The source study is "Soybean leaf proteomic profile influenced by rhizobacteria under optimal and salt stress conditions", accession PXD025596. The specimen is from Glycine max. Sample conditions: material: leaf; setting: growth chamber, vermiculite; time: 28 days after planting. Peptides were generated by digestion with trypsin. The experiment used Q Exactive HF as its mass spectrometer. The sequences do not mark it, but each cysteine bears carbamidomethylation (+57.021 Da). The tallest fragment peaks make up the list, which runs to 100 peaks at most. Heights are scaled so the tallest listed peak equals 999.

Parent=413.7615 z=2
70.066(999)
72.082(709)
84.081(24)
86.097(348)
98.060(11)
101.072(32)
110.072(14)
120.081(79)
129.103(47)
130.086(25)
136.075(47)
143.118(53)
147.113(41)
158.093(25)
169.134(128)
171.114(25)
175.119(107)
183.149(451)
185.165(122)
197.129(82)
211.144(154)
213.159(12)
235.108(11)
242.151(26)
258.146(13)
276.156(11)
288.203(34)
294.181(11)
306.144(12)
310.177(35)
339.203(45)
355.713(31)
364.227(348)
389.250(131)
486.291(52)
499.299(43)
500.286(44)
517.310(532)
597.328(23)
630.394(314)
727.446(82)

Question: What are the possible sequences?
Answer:
* VPLQTIR - 0.99

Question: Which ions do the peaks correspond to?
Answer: imm(P) = 70.066; imm(V) = 72.082; imm(L/I) = 86.097; imm(Q) = 101.072; y1-NH3 = 158.093; a2 = 169.134; y1 = 175.119; internal PL-CO = 183.149; b2 = 197.129; internal PL = 211.144; internal LQ = 242.151; y2 = 288.203; internal PLQ = 339.203; y6-NH3++ = 355.713; y6++ = 364.227; y3 = 389.250; y4-H2O = 499.299; y4-NH3 = 500.286; y4 = 517.310; y5 = 630.394; y6 = 727.446

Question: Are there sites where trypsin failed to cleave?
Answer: No missed sites.

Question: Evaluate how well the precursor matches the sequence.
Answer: Against the calculated m/z of 413.7609, the error is +1.5 ppm.